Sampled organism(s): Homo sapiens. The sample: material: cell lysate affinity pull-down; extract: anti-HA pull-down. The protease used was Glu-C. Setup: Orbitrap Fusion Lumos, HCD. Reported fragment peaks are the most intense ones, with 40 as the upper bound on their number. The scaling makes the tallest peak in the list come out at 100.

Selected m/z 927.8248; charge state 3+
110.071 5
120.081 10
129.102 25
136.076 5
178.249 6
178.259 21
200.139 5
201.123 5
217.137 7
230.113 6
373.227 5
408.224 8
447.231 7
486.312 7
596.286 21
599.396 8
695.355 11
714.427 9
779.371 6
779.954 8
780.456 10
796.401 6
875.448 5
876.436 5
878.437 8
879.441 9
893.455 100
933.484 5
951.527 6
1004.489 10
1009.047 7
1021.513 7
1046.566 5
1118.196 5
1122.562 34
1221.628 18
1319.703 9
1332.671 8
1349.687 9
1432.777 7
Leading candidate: MLKLLDFGSLSNLQVTQPTVGMNFK
Certainty: near certain, 99%
Next best: n/a
Precursor mass error: -2.8 ppm
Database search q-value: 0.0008
Protein: Small ribosomal subunit protein eS17 (RPS17, P08708)
Protein positions: 105-129
Neutral mass: 2780.453 Da
Specificity: one end was not made by the enzyme
Assigned peaks: {"F immonium": 120.081, "y1-H2O": 129.102, "internal SL": 201.123, "a2": 217.137, "internal TQ": 230.113, "b3": 373.227, "y3": 408.224, "y8++": 447.231, "b4": 486.312, "y5": 596.286, "b5": 599.396, "y6": 695.355, "b6": 714.427, "y7-NH3": 779.371, "y7": 796.401, "y8-H2O": 875.448, "y8-NH3": 876.436, "y8": 893.455, "y9-NH3": 1004.489, "y9": 1021.513, "y10": 1122.562, "y11": 1221.628, "b12": 1319.703, "y12-NH3": 1332.671, "y12": 1349.687, "b13": 1432.777}